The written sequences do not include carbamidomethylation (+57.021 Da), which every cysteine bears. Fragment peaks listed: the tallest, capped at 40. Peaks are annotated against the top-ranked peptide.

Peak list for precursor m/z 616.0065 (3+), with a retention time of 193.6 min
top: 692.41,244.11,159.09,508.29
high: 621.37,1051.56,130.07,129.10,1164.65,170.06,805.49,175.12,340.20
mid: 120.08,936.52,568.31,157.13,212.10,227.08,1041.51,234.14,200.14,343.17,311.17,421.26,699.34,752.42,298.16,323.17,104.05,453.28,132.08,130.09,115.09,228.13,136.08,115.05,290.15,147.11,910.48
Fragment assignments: {"y(1) +R": 175.12, "y(3) +FV": 421.26, "y(4) +S": 508.29, "y(5) +L": 621.37, "y(6) +A": 692.41, "y(7) +I": 805.49, "y(8) +M": 936.52, "y(9) +D": 1051.56, "y(10) +I": 1164.65, "y(13)^2 +PNK": 752.42, "b(2) +WG": 244.11, "b(3) +V": 343.17, "b(8)": 910.48, "b(9) +M": 1041.51, "int PN": 212.10, "int VPN": 311.17, "int PNK": 340.20, "int PNKI": 453.28, "int PNKID": 568.31, "imm(M)": 104.05, "imm(F)": 120.08, "imm(W)": 159.09}
Candidate: WGVPNKIDMIALSFVR [firm]
Elemental formula: C86H136N22O21S
Calculated mass: 1844.9971 Da
Intensity explained: 70%
Measured neutral mass: 1844.998 Da
Residues whose order the peaks leave open: W1-G2, P4-K6, F14-V15

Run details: The digestion used trypsin. The experiment used Q Exactive as its mass spectrometer.